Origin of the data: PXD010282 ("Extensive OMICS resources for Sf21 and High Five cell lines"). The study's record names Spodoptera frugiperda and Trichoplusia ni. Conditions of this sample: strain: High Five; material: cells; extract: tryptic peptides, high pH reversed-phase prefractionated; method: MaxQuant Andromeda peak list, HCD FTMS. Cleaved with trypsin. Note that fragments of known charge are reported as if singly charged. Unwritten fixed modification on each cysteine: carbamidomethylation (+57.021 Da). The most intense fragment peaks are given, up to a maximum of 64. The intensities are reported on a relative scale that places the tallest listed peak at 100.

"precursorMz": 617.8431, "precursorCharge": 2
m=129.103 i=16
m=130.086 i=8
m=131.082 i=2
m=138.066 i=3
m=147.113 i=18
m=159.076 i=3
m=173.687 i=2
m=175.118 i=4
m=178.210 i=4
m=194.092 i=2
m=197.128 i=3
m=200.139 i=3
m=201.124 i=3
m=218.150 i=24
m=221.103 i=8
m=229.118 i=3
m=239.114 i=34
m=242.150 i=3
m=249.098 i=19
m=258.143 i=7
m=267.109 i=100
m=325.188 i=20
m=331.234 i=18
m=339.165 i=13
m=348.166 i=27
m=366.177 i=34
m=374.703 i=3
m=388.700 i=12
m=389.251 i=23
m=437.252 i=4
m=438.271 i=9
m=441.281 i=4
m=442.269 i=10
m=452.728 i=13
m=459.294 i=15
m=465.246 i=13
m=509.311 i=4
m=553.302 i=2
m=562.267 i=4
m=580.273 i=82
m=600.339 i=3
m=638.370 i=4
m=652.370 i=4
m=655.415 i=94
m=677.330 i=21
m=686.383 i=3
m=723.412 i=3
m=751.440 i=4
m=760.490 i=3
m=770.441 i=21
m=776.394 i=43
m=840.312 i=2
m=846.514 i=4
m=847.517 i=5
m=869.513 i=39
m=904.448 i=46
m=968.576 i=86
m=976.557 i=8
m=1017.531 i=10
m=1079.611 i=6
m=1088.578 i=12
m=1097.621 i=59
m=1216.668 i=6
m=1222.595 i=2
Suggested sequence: HEVVDPVQLAK (secure, 99%)
Theoretical neutral mass: 1233.6717 Da; Precursor error: -0.1 ppm; Intensity explained: 89%; Backbone bonds with an ion: 10 of 10; Protein: Zinc finger protein Xfin-like (LOC113504581, A0A7E5WRG6); Observed mass: 1233.672 Da
Peak assignments:
- 267.109: b2
- 655.415: y6
- 968.576: y9
- 580.273: b5
- 1097.621: y10
- 904.448: b8
- 776.394: b7
- 869.513: y8
- 366.177: b3
- 239.114: a2
- 348.166: b3-H2O
- 218.150: y2
- 770.441: y7
- 677.330: b6
- 325.188: internal-PVQ
- 249.098: b2-H2O
- 147.113: y1
- 331.234: y3
- 129.103: y1-H2O
- 459.294: y4
- 339.165: b6++
- 465.246: b4
- 452.728: b8++
- 1088.578: b10
- 388.700: b7++
- 442.269: y4-NH3
- 1017.531: b9
- 438.271: internal-PVQL
- 130.086: y1-NH3
- 1079.611: y10-H2O
- 562.267: b5-H2O
- 437.252: a4
- 509.311: internal-PVQLA
- 441.281: y4-H2O
- 201.124: y2-NH3
- 242.150: internal-QL
- 200.139: y2-H2O
- 229.118: internal-EV
- 197.128: internal-PV